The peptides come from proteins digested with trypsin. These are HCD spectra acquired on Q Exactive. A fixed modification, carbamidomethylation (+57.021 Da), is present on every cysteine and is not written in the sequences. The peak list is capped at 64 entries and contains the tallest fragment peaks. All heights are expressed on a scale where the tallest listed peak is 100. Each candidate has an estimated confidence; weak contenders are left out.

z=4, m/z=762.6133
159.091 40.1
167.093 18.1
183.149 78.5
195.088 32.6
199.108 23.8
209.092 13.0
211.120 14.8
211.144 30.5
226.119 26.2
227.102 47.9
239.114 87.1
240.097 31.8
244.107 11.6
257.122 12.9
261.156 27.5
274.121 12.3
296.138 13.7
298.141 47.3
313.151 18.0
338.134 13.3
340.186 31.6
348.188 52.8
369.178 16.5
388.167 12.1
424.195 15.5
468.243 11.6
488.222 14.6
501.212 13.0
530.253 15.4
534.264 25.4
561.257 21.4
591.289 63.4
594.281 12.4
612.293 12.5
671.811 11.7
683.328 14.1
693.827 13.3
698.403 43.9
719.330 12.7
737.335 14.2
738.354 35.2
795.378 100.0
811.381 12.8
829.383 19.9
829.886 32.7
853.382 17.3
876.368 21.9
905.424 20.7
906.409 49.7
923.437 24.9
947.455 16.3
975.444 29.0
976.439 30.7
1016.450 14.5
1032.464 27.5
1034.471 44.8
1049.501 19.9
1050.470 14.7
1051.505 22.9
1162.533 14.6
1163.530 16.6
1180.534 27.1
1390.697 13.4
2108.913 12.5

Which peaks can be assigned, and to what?
261.156 -> y2, 348.188 -> y3, 534.264 -> y4, 591.289 -> y5, 738.354 -> y6, 795.378 -> y7, 923.437 -> y8, 1051.505 -> y9, 1180.534 -> y10, 1390.697 -> y12, 239.114 -> b2, 296.138 -> b3, 424.195 -> b5, 561.257 -> b6, 876.368 -> b9, 975.444 -> b10, 488.222 -> b10^2, 1032.464 -> b11, 693.827 -> b14^2, 829.383 -> b17^2, 905.424 -> y8-H2O, 906.409 -> y8-NH3, 1034.471 -> y9-NH3, 1162.533 -> y10-H2O, 1163.530 -> y10-NH3, 211.120 -> a2, 167.093 -> int HG-CO, 183.149 -> int PI-CO, 195.088 -> int HG, 199.108 -> int EP-CO, 209.092 -> int EP-H2O, 211.144 -> int PI, 227.102 -> int EP, 244.107 -> int GW, 257.122 -> int QQ, 274.121 -> int WS, 298.141 -> int PEA, 340.186 -> int PIE, 369.178 -> int PEAA, 468.243 -> int PIEQ, 159.091 -> immonium W, 829.886 -> b17^2 isotope, 976.439 -> b10 isotope

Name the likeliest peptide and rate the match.
THGAGHSNNVGKEPEAAPIEQQGFGWSNK
Estimated confidence: 0.99

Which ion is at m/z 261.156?
m/z 261.156: y2, the last 2 residues (NK), charge 1+.

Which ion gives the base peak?
What appears at m/z 795.378 is y7, namely the last 7 residues (GFGWSNK), charge 1+.

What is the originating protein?
Catalase-peroxidase (katG, A0A175WC99), residues 284 to 312.

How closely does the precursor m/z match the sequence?
Theoretical m/z 762.6143; mass error -1.3 ppm.